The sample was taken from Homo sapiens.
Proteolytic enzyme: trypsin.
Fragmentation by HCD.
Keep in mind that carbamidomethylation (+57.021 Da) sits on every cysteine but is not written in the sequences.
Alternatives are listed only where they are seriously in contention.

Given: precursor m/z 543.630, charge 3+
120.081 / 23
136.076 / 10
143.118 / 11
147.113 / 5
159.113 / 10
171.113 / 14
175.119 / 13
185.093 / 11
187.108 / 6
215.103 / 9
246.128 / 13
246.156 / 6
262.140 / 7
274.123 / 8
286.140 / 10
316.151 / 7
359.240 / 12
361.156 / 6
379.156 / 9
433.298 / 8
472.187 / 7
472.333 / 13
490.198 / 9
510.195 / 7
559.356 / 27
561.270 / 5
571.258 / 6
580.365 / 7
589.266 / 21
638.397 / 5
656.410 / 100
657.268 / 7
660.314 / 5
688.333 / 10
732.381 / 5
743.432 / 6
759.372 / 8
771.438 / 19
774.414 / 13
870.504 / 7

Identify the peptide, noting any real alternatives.
CLSEVVAVDPSILAR
P(correct): 0.99
Also possible: none in contention

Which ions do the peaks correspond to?
int. VA-CO at 143.118 | int. VA at 171.113 | y1 at 175.119 | int. PS at 185.093 | int. VD-CO at 187.108 | int. VD at 215.103 | a2 at 246.128 | y2 at 246.156 | b2 at 274.123 | int. AVD at 286.140 | int. SEV at 316.151 | y3 at 359.240 | b3 at 361.156 | b4-H2O at 472.187 | b4 at 490.198 | y5 at 559.356 | a5 at 561.270 | b5-H2O at 571.258 | b5 at 589.266 | y6-H2O at 638.397 | y6 at 656.410 | b6 at 688.333 | b7 at 759.372 | y7 at 771.438 | y8 at 870.504

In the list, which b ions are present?
b2, b3, b4, b5, b6 and b7.